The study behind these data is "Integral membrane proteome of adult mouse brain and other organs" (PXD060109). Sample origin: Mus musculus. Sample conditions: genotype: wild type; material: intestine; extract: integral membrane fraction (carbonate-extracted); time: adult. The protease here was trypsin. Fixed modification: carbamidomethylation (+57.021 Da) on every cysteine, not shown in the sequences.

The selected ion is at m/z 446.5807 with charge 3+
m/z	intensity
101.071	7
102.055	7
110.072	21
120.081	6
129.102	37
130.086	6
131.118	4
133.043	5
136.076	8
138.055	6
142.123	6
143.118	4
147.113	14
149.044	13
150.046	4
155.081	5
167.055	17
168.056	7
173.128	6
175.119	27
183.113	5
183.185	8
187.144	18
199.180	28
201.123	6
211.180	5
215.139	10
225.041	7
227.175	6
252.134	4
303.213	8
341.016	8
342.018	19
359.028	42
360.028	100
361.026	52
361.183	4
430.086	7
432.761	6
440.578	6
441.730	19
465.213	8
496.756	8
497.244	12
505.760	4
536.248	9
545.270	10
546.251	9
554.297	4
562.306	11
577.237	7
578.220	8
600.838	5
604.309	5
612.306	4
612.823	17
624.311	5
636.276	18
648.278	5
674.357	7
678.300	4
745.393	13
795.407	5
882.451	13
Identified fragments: 101.071 [imm(Q)]; 102.055 [imm(E)]; 110.072 [imm(H)]; 175.119 [y_1]; 187.144 [a_2]; 215.139 [b_2]; 303.213 [y_2]; 440.578 [parent-H2O³⁺]; 441.730 [y_7²⁺]; 496.756 [y_8-H2O²⁺]; 497.244 [y_8-NH3²⁺]; 505.760 [y_8²⁺]; 562.306 [y_9²⁺]; 604.309 [y_10-NH3²⁺]; 612.823 [y_10²⁺]; 674.357 [y_5]; 745.393 [y_6]; 882.451 [y_7]
Matches:
#1 LTLQHANQEKR, 0.99
Precursor error: -0.7 ppm; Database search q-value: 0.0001; From protein: G-protein coupled receptor 39 (Gpr39, Q5U431); Residues: 363-373; Neutral mass: 1336.720 Da